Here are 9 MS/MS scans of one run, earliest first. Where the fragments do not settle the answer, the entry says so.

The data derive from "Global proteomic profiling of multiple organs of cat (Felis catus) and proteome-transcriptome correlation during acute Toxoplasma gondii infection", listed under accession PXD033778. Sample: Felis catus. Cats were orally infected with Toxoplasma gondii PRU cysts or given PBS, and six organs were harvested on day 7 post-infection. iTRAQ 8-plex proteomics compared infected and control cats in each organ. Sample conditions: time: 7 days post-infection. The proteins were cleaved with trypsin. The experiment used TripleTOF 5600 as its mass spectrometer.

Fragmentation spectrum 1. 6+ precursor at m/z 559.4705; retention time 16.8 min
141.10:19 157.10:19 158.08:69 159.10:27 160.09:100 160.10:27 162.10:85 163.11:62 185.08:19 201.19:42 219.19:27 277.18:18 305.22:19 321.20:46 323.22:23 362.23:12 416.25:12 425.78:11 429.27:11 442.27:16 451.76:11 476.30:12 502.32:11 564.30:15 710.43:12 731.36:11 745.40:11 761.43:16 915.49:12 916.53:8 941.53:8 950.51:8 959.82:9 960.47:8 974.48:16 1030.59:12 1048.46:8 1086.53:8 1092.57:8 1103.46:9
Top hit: unassigned

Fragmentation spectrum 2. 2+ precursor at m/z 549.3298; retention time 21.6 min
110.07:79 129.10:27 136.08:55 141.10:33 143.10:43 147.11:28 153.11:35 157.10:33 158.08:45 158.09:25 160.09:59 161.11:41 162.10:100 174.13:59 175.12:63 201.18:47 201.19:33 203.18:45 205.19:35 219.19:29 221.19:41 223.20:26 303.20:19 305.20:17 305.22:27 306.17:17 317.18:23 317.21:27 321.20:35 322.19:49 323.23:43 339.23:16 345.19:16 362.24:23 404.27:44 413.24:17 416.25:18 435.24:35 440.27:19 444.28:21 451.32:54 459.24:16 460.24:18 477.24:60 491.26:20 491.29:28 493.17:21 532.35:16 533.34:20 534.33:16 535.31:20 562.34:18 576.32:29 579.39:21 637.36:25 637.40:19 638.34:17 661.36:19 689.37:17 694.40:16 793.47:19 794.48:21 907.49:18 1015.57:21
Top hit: unassigned

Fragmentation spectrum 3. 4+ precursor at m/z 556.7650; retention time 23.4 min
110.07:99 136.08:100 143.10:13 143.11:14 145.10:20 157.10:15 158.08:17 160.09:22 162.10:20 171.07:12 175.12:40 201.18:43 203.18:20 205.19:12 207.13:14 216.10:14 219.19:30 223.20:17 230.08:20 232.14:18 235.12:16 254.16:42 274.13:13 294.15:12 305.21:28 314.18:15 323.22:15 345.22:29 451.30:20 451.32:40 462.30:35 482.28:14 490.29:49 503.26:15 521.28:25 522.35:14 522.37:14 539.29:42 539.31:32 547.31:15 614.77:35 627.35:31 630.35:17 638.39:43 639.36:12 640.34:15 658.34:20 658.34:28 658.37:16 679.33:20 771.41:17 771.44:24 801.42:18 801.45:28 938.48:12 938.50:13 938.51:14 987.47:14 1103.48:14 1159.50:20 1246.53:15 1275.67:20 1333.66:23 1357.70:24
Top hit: no confident match

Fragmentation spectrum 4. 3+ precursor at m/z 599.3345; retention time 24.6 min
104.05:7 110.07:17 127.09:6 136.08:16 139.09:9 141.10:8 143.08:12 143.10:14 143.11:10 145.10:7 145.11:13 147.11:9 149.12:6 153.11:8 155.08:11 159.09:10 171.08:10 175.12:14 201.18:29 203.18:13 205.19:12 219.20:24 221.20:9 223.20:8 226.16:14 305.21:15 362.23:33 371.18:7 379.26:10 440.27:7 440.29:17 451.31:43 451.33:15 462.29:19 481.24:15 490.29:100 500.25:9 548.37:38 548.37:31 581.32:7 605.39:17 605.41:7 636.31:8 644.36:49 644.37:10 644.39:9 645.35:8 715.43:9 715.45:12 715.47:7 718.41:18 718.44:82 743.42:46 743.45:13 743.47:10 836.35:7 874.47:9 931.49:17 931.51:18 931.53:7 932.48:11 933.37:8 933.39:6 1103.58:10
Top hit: [+304.2054]-GQPGVMGFP[+15.9949]GPK[+304.2054]
ID confidence: 0.80
Annotation: {"490.29": "b2", "718.44": "y4", "743.42": "b5", "451.31": "y1", "362.23": "b1", "548.37": "y2", "462.29": "a2", "605.39": "y3", "931.49": "b7", "305.21": "cleaved tag", "644.37": "b4", "874.47": "b6", "645.35": "y10-NH3++", "104.05": "Imm-M"}

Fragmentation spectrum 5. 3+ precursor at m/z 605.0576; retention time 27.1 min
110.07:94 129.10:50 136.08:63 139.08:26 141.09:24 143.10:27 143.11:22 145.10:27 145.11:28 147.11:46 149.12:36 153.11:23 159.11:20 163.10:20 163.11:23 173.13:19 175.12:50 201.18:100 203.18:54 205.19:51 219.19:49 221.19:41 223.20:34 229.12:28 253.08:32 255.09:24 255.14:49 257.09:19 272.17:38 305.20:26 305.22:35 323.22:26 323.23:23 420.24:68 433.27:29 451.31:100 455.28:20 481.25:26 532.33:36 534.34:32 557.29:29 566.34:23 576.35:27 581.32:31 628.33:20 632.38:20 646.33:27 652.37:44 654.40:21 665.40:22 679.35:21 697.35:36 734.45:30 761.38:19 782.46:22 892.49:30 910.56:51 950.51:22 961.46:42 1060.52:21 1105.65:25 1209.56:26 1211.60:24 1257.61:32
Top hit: unassigned

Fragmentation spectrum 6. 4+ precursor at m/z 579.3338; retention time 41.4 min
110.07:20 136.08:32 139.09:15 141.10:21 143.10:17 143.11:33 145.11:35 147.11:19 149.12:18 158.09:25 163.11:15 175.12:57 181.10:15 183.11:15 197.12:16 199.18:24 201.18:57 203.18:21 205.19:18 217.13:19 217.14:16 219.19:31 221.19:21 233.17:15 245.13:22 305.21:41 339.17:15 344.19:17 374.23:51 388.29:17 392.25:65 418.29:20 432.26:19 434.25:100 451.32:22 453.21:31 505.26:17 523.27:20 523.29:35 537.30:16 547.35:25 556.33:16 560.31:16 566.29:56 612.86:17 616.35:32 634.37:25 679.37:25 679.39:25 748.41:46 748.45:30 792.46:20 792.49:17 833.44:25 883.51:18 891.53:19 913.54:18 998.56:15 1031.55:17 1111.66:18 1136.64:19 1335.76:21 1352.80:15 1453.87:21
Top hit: [+304.2054]-LYSDIGHLLDEK[+304.2054]FR
ID confidence: 0.40
Annotation: {"175.12": "y1", "136.08": "Imm-Y", "158.09": "y1-NH3", "418.29": "b1", "110.07": "Imm-H", "883.51": "y4", "1111.66": "y6", "612.86": "y7++", "556.33": "y6++", "998.56": "y5"}

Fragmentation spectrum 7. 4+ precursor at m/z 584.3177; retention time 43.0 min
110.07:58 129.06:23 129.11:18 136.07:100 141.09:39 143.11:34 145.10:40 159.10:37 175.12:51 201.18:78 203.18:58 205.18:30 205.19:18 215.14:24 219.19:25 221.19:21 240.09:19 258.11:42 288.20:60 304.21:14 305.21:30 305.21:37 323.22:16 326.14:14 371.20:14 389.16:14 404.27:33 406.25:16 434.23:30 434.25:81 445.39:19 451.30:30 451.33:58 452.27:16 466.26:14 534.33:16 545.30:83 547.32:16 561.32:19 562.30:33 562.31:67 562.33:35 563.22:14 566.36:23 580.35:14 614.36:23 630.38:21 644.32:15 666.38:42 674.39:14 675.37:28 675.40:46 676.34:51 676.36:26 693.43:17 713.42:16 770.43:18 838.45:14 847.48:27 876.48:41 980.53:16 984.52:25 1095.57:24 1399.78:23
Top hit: [+304.2054]-EQLYQEIIHYFDK[+304.2054]
ID confidence: 0.98
Monoisotopic mass: 2333.2517 Da
Bond coverage: 8 of 12
From protein: Dedicator of cytokinesis 1 (DOCK1, A0ABI7X6X3)
Order taken from the database: Q5-E6, I7-H9, D12-K13
Annotation: {"136.07": "Imm-Y", "434.25": "b1", "562.31": "b2", "110.07": "Imm-H", "675.40": "b3", "876.48": "y4", "676.36": "y8-NH3++", "1095.57": "b6", "566.36": "y2", "713.42": "y3", "534.33": "a2", "838.45": "b4", "563.22": "internal HYFD"}

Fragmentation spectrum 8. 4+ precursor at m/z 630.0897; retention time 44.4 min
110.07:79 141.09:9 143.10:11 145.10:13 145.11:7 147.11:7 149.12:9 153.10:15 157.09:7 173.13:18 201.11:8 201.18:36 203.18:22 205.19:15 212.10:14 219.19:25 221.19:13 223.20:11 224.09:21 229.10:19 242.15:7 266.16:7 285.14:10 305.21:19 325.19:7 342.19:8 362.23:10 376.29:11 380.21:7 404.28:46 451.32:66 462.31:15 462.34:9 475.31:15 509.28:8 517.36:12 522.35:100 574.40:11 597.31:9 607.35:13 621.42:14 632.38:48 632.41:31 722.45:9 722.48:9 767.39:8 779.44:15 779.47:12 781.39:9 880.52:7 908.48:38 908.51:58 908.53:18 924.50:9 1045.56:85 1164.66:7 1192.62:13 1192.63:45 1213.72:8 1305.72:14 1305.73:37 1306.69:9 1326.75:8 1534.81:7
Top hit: no confident match

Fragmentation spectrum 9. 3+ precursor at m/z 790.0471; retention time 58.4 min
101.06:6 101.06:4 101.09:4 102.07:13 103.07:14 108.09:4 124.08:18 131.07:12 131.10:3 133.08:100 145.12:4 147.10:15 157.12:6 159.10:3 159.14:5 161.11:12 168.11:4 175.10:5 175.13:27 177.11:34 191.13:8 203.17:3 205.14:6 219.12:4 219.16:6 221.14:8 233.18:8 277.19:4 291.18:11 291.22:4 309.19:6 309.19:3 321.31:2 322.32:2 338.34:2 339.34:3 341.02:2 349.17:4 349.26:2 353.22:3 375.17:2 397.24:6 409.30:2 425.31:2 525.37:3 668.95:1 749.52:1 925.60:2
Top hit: not identified